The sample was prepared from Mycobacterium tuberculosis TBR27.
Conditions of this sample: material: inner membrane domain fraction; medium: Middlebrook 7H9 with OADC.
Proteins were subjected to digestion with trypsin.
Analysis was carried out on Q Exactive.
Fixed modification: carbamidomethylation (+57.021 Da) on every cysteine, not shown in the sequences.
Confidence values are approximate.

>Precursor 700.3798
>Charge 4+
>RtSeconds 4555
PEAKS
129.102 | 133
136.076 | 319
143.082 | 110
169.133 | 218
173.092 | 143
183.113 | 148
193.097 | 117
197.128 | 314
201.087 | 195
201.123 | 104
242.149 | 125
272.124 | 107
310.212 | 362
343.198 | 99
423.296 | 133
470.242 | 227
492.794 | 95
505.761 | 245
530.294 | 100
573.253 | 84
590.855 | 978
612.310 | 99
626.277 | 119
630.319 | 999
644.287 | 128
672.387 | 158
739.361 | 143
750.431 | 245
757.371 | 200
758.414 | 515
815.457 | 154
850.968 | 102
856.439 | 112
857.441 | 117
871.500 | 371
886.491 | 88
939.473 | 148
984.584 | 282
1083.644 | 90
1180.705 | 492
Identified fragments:
630.319 y8
758.414 y9 +K
871.500 y10 +I
984.584 y11 +L
492.794 y11++
1083.644 y12 +V
1180.705 y13 +P
590.855 y13++
672.387 y14++ +Y
750.431 y16++ +VG
242.149 b3 +AGL
343.198 b4 +T
573.253 b6 +DD
644.287 b7 +A
757.371 b8 +L
856.439 b9 +V
129.102 y1-H2O
612.310 y8-H2O
626.277 b7-H2O
739.361 b8-H2O
939.473 b10-H2O
143.082 int(AA)
169.133 int(PV-CO)
173.092 int(TA)
183.113 int(VT-H2O)
197.128 int(PV)
201.087 int(AE)
201.123 int(VT)
272.124 int(AAE)
310.212 int(PVL)
423.296 int(PVLI)
136.076 imm(Y)
857.441 b9 iso1
Proposed sequence: AGLTDDALVTAAAEVGYPVLIKPSAGGGGK (90%)
Elemental formula: C124H204N32O41
Calculated mass: 2797.4862 Da
Backbone bonds with an ion: 14 of 29
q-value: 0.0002
From protein: Biotin-dependent 3-methylcrotonyl-coenzyme A carboxylase alpha1 subunit (accA1, P9WPQ3)
Observed mass: 2797.490 Da
Order not fixed by the main ion series: A1-L3, T10-E14, V15-G16, P23-K30